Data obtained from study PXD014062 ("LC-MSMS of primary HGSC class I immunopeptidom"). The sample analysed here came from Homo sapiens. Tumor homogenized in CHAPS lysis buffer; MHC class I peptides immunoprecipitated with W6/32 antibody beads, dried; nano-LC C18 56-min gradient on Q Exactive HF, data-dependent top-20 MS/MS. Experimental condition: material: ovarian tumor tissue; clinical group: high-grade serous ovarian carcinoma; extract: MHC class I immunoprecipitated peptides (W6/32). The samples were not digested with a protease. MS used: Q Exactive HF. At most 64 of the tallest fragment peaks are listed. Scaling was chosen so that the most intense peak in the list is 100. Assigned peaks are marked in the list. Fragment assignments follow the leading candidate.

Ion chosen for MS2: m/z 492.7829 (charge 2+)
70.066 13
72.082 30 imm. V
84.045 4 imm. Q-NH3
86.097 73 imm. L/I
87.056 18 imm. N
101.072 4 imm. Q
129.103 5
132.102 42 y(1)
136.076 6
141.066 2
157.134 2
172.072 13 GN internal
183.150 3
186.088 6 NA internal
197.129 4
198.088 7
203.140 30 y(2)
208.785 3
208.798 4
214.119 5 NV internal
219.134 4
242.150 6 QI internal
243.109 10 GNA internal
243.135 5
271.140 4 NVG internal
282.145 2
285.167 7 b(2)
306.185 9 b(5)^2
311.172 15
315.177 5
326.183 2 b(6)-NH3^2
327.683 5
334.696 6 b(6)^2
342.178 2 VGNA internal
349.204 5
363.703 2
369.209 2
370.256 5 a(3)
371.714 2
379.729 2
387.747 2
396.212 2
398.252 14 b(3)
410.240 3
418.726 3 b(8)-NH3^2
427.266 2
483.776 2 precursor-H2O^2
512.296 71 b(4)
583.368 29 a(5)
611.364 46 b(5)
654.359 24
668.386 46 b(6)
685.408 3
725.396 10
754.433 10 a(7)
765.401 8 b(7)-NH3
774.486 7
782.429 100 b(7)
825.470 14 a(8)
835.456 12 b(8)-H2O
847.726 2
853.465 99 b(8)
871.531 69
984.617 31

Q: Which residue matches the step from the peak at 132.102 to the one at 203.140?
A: Taking the difference yields 71.038, in agreement with alanine (A), residue mass 71.037.

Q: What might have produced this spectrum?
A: RQINVGNAL, very high

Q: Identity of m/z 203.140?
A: It is y(2) at m/z 203.140: the last 2 residues (AL), charge 1+.

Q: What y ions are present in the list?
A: y1 and y2.

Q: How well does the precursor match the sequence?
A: The calculated m/z equals 492.7829; accordingly, the error equals 0.0 ppm.